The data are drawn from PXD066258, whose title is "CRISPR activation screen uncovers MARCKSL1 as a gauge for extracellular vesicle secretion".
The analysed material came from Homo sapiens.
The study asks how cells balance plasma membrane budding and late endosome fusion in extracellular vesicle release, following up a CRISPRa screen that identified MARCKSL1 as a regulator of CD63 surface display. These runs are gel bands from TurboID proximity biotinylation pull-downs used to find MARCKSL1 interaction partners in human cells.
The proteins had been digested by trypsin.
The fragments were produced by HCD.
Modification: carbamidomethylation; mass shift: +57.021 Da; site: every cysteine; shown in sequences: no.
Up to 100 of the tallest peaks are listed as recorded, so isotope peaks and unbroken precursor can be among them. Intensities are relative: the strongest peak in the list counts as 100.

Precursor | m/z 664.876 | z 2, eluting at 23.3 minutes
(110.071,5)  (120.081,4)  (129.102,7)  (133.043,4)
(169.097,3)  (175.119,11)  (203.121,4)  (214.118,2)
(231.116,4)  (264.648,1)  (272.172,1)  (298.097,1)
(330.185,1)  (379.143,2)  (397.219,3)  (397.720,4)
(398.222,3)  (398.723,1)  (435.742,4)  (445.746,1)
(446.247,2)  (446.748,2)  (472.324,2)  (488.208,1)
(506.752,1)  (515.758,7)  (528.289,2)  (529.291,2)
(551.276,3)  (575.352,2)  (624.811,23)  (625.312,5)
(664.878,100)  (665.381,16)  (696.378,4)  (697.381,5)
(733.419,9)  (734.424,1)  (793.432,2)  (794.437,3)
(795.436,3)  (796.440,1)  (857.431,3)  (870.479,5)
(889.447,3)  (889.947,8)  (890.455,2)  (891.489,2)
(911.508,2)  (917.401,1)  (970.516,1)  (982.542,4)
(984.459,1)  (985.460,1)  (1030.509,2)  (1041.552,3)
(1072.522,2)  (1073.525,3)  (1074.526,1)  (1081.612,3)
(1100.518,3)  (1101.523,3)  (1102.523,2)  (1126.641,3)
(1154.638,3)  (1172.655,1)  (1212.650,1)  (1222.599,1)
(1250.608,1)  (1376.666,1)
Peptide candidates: {"VMVANRGEIAIR": "confident, 99%"}
Modifications: none; Molecular formula: C56H101N19O16S; Explained intensity: 49%; Protein match: Pyruvate carboxylase, mitochondrial (PC, P11498); Precursor neutral mass: 1327.737 Da
Marked peaks: y1+ 175.119, a2+ 203.121, b2+ 231.116, b3+ 330.185, y4+ 472.324, parent++ 664.878, parent++ isotope 665.381, b8+ 857.431, y8-NH3+ 911.508, b9+ 970.516, y9-NH3+ 982.542, b10+ 1041.552, y10-NH3+ 1081.612, a11+ 1126.641, b11+ 1154.638, y11-NH3+ 1212.650